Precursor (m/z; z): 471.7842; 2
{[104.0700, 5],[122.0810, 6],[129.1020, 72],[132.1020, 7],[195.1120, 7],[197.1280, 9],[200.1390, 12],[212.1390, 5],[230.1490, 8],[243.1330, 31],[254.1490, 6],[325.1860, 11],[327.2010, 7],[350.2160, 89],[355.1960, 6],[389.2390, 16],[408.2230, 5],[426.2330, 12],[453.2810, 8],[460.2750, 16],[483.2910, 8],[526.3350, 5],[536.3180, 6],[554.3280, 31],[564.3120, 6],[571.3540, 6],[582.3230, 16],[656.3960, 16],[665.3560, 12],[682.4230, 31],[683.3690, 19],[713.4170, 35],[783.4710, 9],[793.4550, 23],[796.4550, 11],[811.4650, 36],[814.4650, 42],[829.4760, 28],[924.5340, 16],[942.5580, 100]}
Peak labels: 132.1020 y1 +L; 389.2390 y3 +KE; 460.2750 y4 +A; 656.3960 y6 +PV; 713.4170 y7 +G; 814.4650 y8 +T; 230.1490 b2 +KT; 483.2910 b5 +GPV; 554.3280 b6 +A; 682.4230 b7 +K; 811.4650 b8 +E; 243.1330 y2-H2O; 796.4550 y8-H2O; 212.1390 b2-H2O; 536.3180 b6-H2O; 793.4550 b8-H2O; 526.3350 a6; 783.4710 a8; 942.5580 parent; 197.1280 int. PV; 200.1390 int. AK; 254.1490 int. GPV; 325.1860 int. GPVA; 355.1960 int. TGPV
Peptide: KTGPVAKEL
Estimated probability: 99%
Modified residues: none
Elemental formula: C42H75N11O13
Monoisotopic mass: 941.5546 Da
Explained intensity: 60%
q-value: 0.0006
Source protein: Adenylyl cyclase-associated protein 1 (CAP1, Q01518)
Protein positions: 209-217
Precursor neutral mass: 941.554 Da
Order not shown by the fragments: P4-V5

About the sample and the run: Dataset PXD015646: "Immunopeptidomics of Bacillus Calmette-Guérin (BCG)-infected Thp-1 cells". Sample details: organism: Homo sapiens infected with Mycobacterium bovis BCG; strain: THP-1; material: macrophage-like cells (PMA-differentiated); treatment: infection with BCG-GFP; extract: HLA class I-bound peptides (W6/32 immunoprecipitation); fraction: pooled odd HPLC fractions. Which protease was used? None; the peptides were measured undigested. Note that the instrument was Orbitrap Fusion Lumos.